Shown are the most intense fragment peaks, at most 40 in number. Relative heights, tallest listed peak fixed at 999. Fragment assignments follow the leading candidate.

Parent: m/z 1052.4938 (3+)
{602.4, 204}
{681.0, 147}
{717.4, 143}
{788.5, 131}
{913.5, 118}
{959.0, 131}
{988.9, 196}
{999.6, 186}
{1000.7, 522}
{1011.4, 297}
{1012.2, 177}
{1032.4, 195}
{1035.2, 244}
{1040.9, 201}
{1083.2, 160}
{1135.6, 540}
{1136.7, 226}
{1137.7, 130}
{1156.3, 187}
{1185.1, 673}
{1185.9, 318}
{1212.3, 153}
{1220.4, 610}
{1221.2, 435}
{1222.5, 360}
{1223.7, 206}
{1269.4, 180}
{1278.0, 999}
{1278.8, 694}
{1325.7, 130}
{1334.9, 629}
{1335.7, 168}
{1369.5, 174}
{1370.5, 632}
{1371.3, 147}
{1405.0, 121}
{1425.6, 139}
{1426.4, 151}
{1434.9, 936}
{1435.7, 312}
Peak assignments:
1135.6,y10
1222.5,y11
988.9,y18^2+
1032.4,y19^2+
1156.3,y21^2+
1220.4,y23^2+
1278.0,y24^2+
1369.5,y26^2+
999.6,y28^3+
602.4,b5
717.4,b6
788.5,b7
1011.4,b19^2+
1136.7,y10 13C
1223.7,y11 13C
ID: C[+57.0215]KEAIDAGFTSVMIDASHSPFEENVATTK
Probability: 0.90
Mods: carbamidomethylation on C1
Formula: C135H211N35O48S2
Theoretical neutral mass: 3154.4587 Da
Precursor mass error: +0.3 ppm
Explained intensity: 38%
Cleavages seen: 10 of 28
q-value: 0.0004
Protein's organism: Staphylococcus aureus
Neutral mass: 3154.460 Da
Stretches of unproven order: K2-E3, A4-I5, F9-T10, V12-H18, P20-K29

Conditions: The sample comes from Staphylococcus aureus subsp. aureus str. Newman. Recorded for this sample: strain: Newman; material: cells; medium: chemically defined medium without methionine; treatment: methionine addition after methionine deprivation; dose: 10 mM methionine. enzyme=trypsin. Low-resolution MS/MS; allow 0.5 m/z on fragment masses.